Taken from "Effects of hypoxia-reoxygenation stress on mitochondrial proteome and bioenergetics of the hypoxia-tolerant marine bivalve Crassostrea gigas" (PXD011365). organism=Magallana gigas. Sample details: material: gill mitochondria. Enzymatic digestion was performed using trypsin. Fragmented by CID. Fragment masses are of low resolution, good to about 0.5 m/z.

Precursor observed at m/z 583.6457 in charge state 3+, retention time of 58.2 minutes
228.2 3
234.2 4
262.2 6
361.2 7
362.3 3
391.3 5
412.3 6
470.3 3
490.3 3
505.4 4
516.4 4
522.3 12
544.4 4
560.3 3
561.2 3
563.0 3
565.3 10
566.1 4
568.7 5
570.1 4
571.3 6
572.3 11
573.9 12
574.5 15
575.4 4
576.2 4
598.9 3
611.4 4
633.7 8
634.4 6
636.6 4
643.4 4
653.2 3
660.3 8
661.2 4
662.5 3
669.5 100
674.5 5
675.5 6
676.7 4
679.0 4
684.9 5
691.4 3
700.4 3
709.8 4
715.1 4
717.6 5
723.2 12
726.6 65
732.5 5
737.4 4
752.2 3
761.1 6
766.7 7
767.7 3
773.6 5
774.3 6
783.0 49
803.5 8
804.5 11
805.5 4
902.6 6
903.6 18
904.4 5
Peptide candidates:
1. ALLNPEKLM[Oxidation]SFVNEK, probability 0.99
Modified residues: oxidation on M9 | Molecular formula: C78H129N19O24S | Calculated monoisotopic mass: 1747.9179 Da | Error: -1.5 ppm | Share of listed intensity explained: 44% | Bond coverage: 4 of 14 | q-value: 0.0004
Explained peaks:
228.2 3 ?
234.2 4 ?
262.2 6 ?
361.2 7 ?
362.3 3 ?
391.3 5 ?
412.3 6 b4
470.3 3 ?
490.3 3 ?
505.4 4 ?
516.4 4 ?
522.3 12 y13^3
544.4 4 ?
560.3 3 ?
561.2 3 ?
563.0 3 ?
565.3 10 ?
566.1 4 ?
568.7 5 ?
570.1 4 ?
571.3 6 ?
572.3 11 ?
573.9 12 ?
574.5 15 ?
575.4 4 ?
576.2 4 ?
598.9 3 ?
611.4 4 ?
633.7 8 ?
634.4 6 ?
636.6 4 ?
643.4 4 ?
653.2 3 ?
660.3 8 ?
661.2 4 ?
662.5 3 ?
669.5 100 y11^2
674.5 5 ?
675.5 6 ?
676.7 4 ?
679.0 4 ?
684.9 5 ?
691.4 3 ?
700.4 3 ?
709.8 4 ?
715.1 4 ?
717.6 5 ?
723.2 12 y6
726.6 65 y12^2
732.5 5 ?
737.4 4 ?
752.2 3 ?
761.1 6 ?
766.7 7 ?
767.7 3 ?
773.6 5 ?
774.3 6 ?
783.0 49 y13^2
803.5 8 ?
804.5 11 ?
805.5 4 ?
902.6 6 ?
903.6 18 ?
904.4 5 ?